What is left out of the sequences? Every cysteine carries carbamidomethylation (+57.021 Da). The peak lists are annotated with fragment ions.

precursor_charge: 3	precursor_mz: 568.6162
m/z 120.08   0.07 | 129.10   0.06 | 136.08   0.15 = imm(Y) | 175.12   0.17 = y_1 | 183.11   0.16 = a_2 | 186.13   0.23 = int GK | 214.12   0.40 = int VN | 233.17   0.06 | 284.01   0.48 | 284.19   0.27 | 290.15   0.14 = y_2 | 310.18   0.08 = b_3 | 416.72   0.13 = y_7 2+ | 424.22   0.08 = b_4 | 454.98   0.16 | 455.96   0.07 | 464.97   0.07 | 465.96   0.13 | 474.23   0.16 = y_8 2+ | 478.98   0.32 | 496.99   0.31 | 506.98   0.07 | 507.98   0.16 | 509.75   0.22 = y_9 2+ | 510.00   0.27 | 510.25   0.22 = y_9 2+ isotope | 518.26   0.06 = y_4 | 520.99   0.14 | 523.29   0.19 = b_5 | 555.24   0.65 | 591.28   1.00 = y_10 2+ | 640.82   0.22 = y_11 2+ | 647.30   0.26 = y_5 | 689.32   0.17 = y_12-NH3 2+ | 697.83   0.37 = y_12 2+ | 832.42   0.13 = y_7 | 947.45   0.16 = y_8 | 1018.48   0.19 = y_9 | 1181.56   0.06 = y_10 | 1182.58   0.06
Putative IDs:
* [Gln->pyro-Glu]-QVVNVYADGKEVEDR (99%)
Modified residues: cyclisation to pyroglutamate on the N-terminus
Formula: C73H114N20O27
Error: +6.2 ppm
Share of listed intensity explained: 59%

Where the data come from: organism=Homo sapiens. Proteins were cut into peptides with trypsin. Fragmentation used: HCD.